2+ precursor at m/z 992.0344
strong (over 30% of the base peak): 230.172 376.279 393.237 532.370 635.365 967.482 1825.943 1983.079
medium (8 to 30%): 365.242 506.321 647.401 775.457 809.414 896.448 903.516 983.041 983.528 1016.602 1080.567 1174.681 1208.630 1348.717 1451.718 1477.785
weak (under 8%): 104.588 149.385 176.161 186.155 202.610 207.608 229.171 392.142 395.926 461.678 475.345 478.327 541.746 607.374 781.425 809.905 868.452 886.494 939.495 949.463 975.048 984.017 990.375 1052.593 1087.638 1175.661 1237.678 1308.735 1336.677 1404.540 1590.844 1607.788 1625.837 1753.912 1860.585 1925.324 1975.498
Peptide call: [TMT6plex]-YLEC[Propionamide]SALQQDGVK[TMT6plex] - confident
Mods: a TMT 6/10/11-plex tag on the N-terminus, propionamide on C4 and a TMT 6/10/11-plex tag on K13; Elemental formula: C81[13C]8H145N19[15N]2O27S; Calculated monoisotopic mass: 1982.0549 Da; Precursor error: -0.3 ppm; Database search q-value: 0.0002; Protein match: Rho-related GTP-binding protein RhoG (Rhog, P84096); Location: 154-166; Organism: Mus musculus; Precursor neutral mass: 1982.054 Da
Ion assignments: 376.279: y1, 475.345: y2, 532.370: y3, 647.401: y4, 775.457: y5, 903.516: y6, 1016.602: y7, 1087.638: y8, 1174.681: y9, 1348.717: y10, 1590.844: y12, 393.237: b1, 506.321: b2, 635.365: b3, 809.414: b4, 896.448: b5, 967.482: b6, 1080.567: b7, 1208.630: b8, 1336.677: b9, 1451.718: b10, 886.494: y6-NH3, 949.463: b6-H2O, 365.242: a1, 478.327: a2, 607.374: a3, 868.452: a5, 983.041: precursor-H2O^2+, 983.528: precursor-NH3^2+, 1983.079: precursor, 230.172: whole tag

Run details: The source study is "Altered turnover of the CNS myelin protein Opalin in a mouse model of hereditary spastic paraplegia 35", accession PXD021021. Origin (species): Mus musculus. Sample details: material: brain myelin; mixed conditions: wild type and FA2H knockout at 6, 13 and 17 months. Protein digestion was performed with trypsin. The instrument was LTQ Orbitrap Velos. Multiply charged fragments may be listed at their singly charged m/z, since the data were charge-deconvoluted.